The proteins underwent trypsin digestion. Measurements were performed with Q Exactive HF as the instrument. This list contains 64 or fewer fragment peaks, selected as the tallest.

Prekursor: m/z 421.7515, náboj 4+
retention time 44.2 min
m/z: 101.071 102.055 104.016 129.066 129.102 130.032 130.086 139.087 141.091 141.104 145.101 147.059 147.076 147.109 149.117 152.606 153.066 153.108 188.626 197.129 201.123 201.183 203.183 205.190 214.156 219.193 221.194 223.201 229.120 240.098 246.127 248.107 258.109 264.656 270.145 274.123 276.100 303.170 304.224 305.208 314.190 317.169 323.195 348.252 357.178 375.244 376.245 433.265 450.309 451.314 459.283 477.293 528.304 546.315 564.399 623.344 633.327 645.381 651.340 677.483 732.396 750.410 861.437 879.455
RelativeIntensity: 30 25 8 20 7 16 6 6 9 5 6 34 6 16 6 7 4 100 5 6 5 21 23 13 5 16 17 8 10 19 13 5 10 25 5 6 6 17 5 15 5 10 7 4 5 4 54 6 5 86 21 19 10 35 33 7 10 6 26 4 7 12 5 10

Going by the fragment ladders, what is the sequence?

Precursor m/z = 421.7515, charge = 4+, neutral mass = 1682.977 Da.

y ladder as read from the C-terminus, with water plus a proton (19.018) as the base:
y1 451.314: +432.296 = K(+304.21)
y2 564.399: +113.085 = L/I
y3 677.483: +113.084 = L/I
From: last y ion; to: whole peptide (MH+); difference: 1006.50 = an open gap

b-ion ladder, read starting at the N-terminus, from a single proton (1.007):
b1 376.245: +375.238 = A with the terminal +304.21
b2 477.293: +101.048 = T
b ion 651.340: +174.047 = perhaps S + S
b ion 750.410: +99.070 = V
b ion 879.455: +129.045 = E

b 879.455 plus y 677.483 differs from the neutral mass plus two protons by 128.05 = Q

The steps fix [+304.2054]-AT(174.047 Da)VEQLLK[+304.2054], where a mass stands for residues that they leave open. Any L could be I.

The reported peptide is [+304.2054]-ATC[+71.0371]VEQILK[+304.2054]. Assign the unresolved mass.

174.047: C[+71.0371], 174.046 by calculation
Total: 1682.985 Da calculated, 1682.977 Da from the precursor.

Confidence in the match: 90%
Peaks accounted for: 101.071 (Imm-Q), 102.055 (Imm-E), 348.252 (a1), 357.178 (int. VEQ), 376.245 (b1), 451.314 (y1), 459.283 (b2-H2O), 477.293 (b2), 564.399 (y2), 623.344 (a3), 633.327 (b3-H2O), 651.340 (b3), 677.483 (y3), 732.396 (b4-H2O), 750.410 (b4), 861.437 (b5-H2O), 879.455 (b5)